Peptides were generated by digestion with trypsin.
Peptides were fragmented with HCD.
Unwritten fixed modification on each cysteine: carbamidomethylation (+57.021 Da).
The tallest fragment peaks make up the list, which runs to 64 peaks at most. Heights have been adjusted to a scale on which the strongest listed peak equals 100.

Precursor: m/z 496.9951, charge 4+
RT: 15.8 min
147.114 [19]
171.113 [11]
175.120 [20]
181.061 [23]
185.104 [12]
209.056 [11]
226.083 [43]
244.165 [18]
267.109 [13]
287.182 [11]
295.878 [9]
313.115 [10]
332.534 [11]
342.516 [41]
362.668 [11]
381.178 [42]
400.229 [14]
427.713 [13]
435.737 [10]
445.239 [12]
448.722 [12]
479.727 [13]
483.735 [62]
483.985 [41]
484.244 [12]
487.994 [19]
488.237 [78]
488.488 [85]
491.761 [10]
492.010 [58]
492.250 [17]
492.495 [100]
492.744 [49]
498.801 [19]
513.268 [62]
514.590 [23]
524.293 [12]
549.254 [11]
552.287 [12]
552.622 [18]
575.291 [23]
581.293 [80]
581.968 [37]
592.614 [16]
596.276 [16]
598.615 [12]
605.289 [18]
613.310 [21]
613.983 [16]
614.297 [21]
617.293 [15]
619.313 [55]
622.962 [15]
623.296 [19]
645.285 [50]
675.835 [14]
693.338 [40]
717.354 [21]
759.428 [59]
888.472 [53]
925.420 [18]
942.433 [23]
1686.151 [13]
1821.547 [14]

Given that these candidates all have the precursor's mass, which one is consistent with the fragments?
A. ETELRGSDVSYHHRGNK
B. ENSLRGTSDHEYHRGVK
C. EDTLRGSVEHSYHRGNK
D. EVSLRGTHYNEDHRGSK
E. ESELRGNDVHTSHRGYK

B, which is ENSLRGTSDHEYHRGVK.

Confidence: 99%
Peak annotations: y1 at 147.114; b2-18 at 226.083; int. HE at 267.109; b3-18 at 313.115; y8^3+ at 342.516; y7-18^2+ at 435.737; p-18^4+ at 492.495; p-17^4+ at 492.744; y8^2+ at 513.268; y13^3+ at 514.590; b10^2+ at 549.254; y14^3+ at 552.287; y14^3+ isotope at 552.622; y15^3+ at 581.293; y10-18^2+ at 605.289; y10^2+ at 614.297; y16^3+ at 619.313; y12^2+ at 693.338; y6 at 759.428; y7 at 888.472; b9-18 at 942.433